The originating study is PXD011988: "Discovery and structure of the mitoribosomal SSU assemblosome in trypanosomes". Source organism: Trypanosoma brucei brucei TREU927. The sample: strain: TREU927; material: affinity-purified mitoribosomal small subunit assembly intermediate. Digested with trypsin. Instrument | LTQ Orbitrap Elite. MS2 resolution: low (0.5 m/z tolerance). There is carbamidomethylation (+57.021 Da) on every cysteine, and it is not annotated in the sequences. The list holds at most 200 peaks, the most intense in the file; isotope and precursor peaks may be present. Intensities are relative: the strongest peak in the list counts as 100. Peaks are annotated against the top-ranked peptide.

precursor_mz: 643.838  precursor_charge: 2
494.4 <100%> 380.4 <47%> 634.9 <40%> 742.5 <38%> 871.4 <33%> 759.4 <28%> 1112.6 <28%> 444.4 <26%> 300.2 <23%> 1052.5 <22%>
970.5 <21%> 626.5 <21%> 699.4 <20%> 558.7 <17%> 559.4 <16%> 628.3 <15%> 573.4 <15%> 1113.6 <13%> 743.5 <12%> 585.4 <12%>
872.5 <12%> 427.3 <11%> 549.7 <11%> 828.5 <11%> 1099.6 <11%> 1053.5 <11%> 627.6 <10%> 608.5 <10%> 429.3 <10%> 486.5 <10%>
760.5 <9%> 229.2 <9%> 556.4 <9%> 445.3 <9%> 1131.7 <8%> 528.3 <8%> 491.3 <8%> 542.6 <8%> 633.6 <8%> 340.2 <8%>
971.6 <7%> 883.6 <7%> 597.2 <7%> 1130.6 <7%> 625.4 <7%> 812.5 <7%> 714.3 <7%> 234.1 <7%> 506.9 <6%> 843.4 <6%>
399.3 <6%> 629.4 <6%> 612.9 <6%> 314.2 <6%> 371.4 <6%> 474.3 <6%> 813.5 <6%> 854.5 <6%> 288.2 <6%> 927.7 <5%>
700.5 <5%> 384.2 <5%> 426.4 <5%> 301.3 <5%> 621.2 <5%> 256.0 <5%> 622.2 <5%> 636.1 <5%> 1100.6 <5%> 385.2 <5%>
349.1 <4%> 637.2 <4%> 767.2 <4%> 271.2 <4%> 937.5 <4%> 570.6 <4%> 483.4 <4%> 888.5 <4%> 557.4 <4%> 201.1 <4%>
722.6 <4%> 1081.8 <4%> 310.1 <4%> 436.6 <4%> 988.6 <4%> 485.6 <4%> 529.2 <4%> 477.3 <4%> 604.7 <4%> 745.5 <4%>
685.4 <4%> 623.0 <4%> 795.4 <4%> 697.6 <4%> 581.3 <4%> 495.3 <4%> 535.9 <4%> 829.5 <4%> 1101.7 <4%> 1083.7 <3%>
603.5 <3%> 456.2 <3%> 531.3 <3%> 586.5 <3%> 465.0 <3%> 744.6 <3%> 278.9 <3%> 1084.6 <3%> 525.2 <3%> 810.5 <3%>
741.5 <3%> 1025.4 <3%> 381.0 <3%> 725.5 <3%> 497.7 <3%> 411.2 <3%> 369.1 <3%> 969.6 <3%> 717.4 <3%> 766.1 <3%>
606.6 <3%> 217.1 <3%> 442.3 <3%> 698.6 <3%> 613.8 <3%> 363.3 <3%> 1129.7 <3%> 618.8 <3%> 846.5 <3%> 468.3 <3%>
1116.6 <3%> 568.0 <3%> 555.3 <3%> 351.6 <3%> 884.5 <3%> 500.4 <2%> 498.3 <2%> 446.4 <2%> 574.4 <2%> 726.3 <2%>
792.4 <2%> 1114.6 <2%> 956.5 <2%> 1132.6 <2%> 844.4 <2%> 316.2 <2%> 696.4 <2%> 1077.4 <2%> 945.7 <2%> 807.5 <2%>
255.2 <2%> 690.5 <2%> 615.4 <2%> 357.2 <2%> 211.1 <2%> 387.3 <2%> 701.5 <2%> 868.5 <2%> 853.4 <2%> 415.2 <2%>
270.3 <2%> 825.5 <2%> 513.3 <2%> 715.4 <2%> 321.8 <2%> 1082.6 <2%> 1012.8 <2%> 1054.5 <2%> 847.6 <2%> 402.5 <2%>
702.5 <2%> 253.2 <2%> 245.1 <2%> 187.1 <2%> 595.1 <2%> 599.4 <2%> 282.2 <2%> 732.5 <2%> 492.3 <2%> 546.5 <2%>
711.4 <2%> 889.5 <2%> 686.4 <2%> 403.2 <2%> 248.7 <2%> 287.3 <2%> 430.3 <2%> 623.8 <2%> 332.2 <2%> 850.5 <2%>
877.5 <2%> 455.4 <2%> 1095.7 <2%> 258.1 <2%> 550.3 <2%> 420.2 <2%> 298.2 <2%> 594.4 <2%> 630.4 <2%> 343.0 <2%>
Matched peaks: 300.2 -> b3+, 380.4 -> y6++, 399.3 -> b4+, 427.3 -> y3-NH3+, 444.4 -> y3+, 445.3 -> y3+ iso1, 494.4 -> y8++, 528.3 -> b5+, 529.2 -> b5+ iso1, 556.4 -> y4-NH3+, 558.7 -> y9++, 573.4 -> y4+, 574.4 -> y4+ iso1, 585.4 -> b6+, 586.5 -> b6+ iso1, 608.5 -> y10++, 634.9 -> prec-H2O++, 696.4 -> b7-H2O+, 714.3 -> b7+, 715.4 -> b7+ iso1, 741.5 -> y6-H2O+, 759.4 -> y6+, 760.5 -> y6+ iso1, 843.4 -> b8+, 844.4 -> b8+ iso1, 888.5 -> y7+, 889.5 -> y7+ iso1, 956.5 -> b9+, 970.5 -> y8-NH3+, 971.6 -> y8-NH3+ iso1, 1099.6 -> y9-NH3+, 1100.6 -> y9-NH3+ iso1, 1112.6 -> b10+, 1113.6 -> b10+ iso1, 1116.6 -> y9+
Proposed peptide: AVEVEGEEIRR (confidence 0.99)
Formula: C53H91N17O20
Intensity explained: 39%
Bond coverage: 10 of 10
Source protein: Uncharacterized protein (Tb08.5H5.160, Q57UK9)
Protein positions: 318-328
Protein's organism: Trypanosoma brucei
Measured neutral mass: 1285.661 Da